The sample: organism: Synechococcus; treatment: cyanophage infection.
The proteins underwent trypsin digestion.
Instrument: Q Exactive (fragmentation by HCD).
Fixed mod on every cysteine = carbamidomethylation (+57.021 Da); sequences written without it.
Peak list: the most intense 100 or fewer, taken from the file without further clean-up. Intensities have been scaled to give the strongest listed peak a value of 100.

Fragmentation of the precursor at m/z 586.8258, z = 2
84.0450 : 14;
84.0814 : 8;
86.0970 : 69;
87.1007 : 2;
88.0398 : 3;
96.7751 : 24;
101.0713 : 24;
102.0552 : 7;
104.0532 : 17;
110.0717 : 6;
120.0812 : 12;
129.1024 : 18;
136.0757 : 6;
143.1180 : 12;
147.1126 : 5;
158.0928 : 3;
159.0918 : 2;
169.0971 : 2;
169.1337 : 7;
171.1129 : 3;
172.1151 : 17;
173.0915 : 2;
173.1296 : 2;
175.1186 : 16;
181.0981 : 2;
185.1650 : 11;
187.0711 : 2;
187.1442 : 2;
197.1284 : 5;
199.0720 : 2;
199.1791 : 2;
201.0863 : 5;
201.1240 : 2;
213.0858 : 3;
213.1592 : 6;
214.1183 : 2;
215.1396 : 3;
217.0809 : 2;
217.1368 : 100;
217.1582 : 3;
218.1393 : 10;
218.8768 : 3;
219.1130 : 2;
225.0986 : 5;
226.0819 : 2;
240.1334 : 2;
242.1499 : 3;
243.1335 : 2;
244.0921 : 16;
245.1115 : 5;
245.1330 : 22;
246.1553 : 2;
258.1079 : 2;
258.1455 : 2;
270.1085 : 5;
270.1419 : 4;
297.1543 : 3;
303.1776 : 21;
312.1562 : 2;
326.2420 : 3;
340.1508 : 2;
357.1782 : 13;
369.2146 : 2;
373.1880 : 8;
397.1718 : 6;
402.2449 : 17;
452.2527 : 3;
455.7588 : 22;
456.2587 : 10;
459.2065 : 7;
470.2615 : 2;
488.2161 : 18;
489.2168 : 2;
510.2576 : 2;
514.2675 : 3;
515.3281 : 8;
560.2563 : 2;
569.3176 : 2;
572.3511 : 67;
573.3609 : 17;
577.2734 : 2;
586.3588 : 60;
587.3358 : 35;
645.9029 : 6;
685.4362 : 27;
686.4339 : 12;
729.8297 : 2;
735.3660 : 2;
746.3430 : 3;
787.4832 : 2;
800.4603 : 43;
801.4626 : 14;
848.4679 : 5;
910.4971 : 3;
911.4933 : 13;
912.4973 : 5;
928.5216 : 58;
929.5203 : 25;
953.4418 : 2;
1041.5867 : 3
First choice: MIQDIGLVGAR, confident, 99%
Modified residues: none
Chemical formula: C50H89N15O15S
Error: -1.1 ppm
Explained intensity: 66%
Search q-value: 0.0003
Precursor neutral mass: 1171.637 Da
Residues whose order the peaks leave open: M1-I2
Fragment ions: {"84.0450": "imm. Q-NH3", "86.0970": "imm. L/I", "87.1007": "imm. L/I iso1", "88.0398": "imm. D", "101.0713": "imm. Q", "104.0532": "imm. M", "143.1180": "internal IG-CO", "158.0928": "y1-NH3", "171.1129": "internal IG", "175.1186": "y1", "185.1650": "internal LV-CO", "213.1592": "internal LV", "217.1368": "a2", "218.1393": "a2 iso1", "242.1499": "internal IQ", "244.0921": "internal QD", "245.1330": "b2", "246.1553": "y2", "303.1776": "y3", "357.1782": "internal IQD", "373.1880": "b3", "402.2449": "y4", "455.7588": "y9-H2O++", "456.2587": "y9-H2O++ iso1", "470.2615": "internal IQDI", "488.2161": "b4", "489.2168": "b4 iso1", "515.3281": "y5", "572.3511": "y6", "685.4362": "y7", "686.4339": "y7 iso1", "800.4603": "y8", "801.4626": "y8 iso1", "910.4971": "y9-H2O", "911.4933": "y9-NH3", "912.4973": "y9-NH3 iso1", "928.5216": "y9", "929.5203": "y9 iso1"}